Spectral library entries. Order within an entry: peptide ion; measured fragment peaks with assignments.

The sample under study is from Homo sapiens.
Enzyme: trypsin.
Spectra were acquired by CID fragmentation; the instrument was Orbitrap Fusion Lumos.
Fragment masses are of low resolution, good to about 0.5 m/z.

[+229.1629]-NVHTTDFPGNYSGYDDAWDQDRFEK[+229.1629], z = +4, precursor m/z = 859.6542
mz = 440.34; intensity = 7.8 / mz = 449.46; intensity = 23.6; assignment = b6²⁺ / mz = 508.75; intensity = 7.8 / mz = 509.43; intensity = 9.0
mz = 522.91; intensity = 14.1; assignment = b7²⁺ / mz = 526.45; intensity = 6.5; assignment = y6²⁺ / mz = 571.61; intensity = 6.4; assignment = b8²⁺ / mz = 580.32; intensity = 6.4; assignment = b3
mz = 657.12; intensity = 14.7; assignment = b10²⁺ / mz = 712.64; intensity = 11.1; assignment = y9²⁺ / mz = 738.63; intensity = 26.7; assignment = b11²⁺ / mz = 739.44; intensity = 8.1
mz = 770.12; intensity = 8.6; assignment = y10²⁺ / mz = 782.43; intensity = 8.4; assignment = b5 / mz = 792.78; intensity = 14.5 / mz = 798.52; intensity = 100.0; assignment = y18³⁺
mz = 828.17; intensity = 7.4 / mz = 842.14; intensity = 12.0 / mz = 847.00; intensity = 6.4 / mz = 847.69; intensity = 7.2
mz = 851.32; intensity = 10.4 / mz = 897.45; intensity = 9.7; assignment = b6 / mz = 898.42; intensity = 5.5; assignment = b6 13C / mz = 909.19; intensity = 6.2; assignment = y12²⁺
mz = 937.69; intensity = 28.2; assignment = y13²⁺ / mz = 938.43; intensity = 14.7 / mz = 981.23; intensity = 45.5; assignment = y14²⁺ / mz = 981.89; intensity = 27.3
mz = 1044.52; intensity = 27.9; assignment = b7 / mz = 1045.57; intensity = 19.0; assignment = b7 13C / mz = 1046.52; intensity = 6.2 / mz = 1062.78; intensity = 16.5; assignment = y15²⁺
mz = 1063.53; intensity = 10.6 / mz = 1120.19; intensity = 11.6 / mz = 1148.52; intensity = 22.1 / mz = 1188.16; intensity = 8.6
mz = 1188.99; intensity = 7.3 / mz = 1196.86; intensity = 43.1; assignment = y18²⁺ / mz = 1197.56; intensity = 40.4 / mz = 1270.67; intensity = 9.7
ID confidence: high

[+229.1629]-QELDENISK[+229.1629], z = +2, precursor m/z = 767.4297
mz = 230.13; intensity = 8.5 / mz = 330.23; intensity = 7.0; assignment = a1 / mz = 358.21; intensity = 18.8; assignment = b1 / mz = 376.25; intensity = 19.0; assignment = y1
mz = 459.25; intensity = 6.5; assignment = a2 / mz = 463.29; intensity = 28.5; assignment = y2 / mz = 487.28; intensity = 32.9; assignment = b2 / mz = 576.43; intensity = 12.7; assignment = y3
mz = 600.38; intensity = 17.7; assignment = b3 / mz = 688.67; intensity = 12.2 / mz = 690.44; intensity = 28.7; assignment = y4 / mz = 715.40; intensity = 100.0; assignment = b4
mz = 716.41; intensity = 9.5; assignment = b4 13C / mz = 717.39; intensity = 7.6 / mz = 735.46; intensity = 19.8 / mz = 745.41; intensity = 7.4
mz = 747.38; intensity = 5.2 / mz = 749.51; intensity = 11.0 / mz = 751.56; intensity = 5.5 / mz = 758.69; intensity = 49.5; assignment = precursor-H2O²⁺
mz = 789.36; intensity = 6.6 / mz = 801.45; intensity = 9.7; assignment = y5-H2O / mz = 819.48; intensity = 80.7; assignment = y5 / mz = 844.40; intensity = 22.3; assignment = b5
mz = 934.48; intensity = 27.7; assignment = y6 / mz = 958.48; intensity = 26.1; assignment = b6 / mz = 1043.58; intensity = 6.2; assignment = a7 / mz = 1047.62; intensity = 35.7; assignment = y7
mz = 1071.55; intensity = 26.5; assignment = b7 / mz = 1158.56; intensity = 22.1; assignment = b8 / mz = 1176.58; intensity = 37.8; assignment = y8 / mz = 1287.63; intensity = 5.2
mz = 1304.66; intensity = 14.3 / mz = 1358.66; intensity = 7.1 / mz = 1361.68; intensity = 5.9 / mz = 1375.69; intensity = 39.9
mz = 1376.72; intensity = 39.1 / mz = 1377.69; intensity = 16.9 / mz = 1378.68; intensity = 30.1 / mz = 1379.69; intensity = 25.6
ID confidence: high

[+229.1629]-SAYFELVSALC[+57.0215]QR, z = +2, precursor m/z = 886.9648
mz = 317.21; intensity = 14.4; assignment = b1 / mz = 388.16; intensity = 22.9; assignment = b2 / mz = 463.16; intensity = 13.3; assignment = y3 / mz = 523.29; intensity = 18.0; assignment = a3
mz = 551.27; intensity = 50.7; assignment = b3 / mz = 576.30; intensity = 19.3; assignment = y4 / mz = 647.31; intensity = 21.9; assignment = y5 / mz = 670.39; intensity = 16.7; assignment = a4
mz = 698.40; intensity = 32.8; assignment = b4 / mz = 734.39; intensity = 76.5; assignment = y6 / mz = 783.41; intensity = 11.7 / mz = 799.39; intensity = 14.0; assignment = a5
mz = 827.42; intensity = 100.0; assignment = b5 / mz = 833.43; intensity = 47.5; assignment = y7 / mz = 841.50; intensity = 27.7 / mz = 864.63; intensity = 13.1
mz = 865.87; intensity = 22.7 / mz = 869.08; intensity = 28.7 / mz = 871.88; intensity = 13.0 / mz = 878.02; intensity = 46.9; assignment = precursor-H2O²⁺
mz = 914.63; intensity = 11.6 / mz = 940.50; intensity = 76.2; assignment = b6 / mz = 946.52; intensity = 76.8; assignment = y8 / mz = 954.62; intensity = 21.8
mz = 1039.59; intensity = 73.2; assignment = b7 / mz = 1075.47; intensity = 48.6; assignment = y9 / mz = 1126.60; intensity = 38.1; assignment = b8 / mz = 1179.61; intensity = 31.0; assignment = b9-H2O
mz = 1197.65; intensity = 16.0; assignment = b9 / mz = 1222.58; intensity = 83.0; assignment = y10 / mz = 1310.72; intensity = 27.3; assignment = b10 / mz = 1385.65; intensity = 55.9; assignment = y11
mz = 1456.67; intensity = 38.2; assignment = y12 / mz = 1543.70; intensity = 24.3 / mz = 1598.82; intensity = 11.8; assignment = b12 / mz = 1614.73; intensity = 36.6
mz = 1615.69; intensity = 42.5 / mz = 1616.69; intensity = 21.2 / mz = 1617.74; intensity = 26.2 / mz = 1618.74; intensity = 30.8
ID confidence: high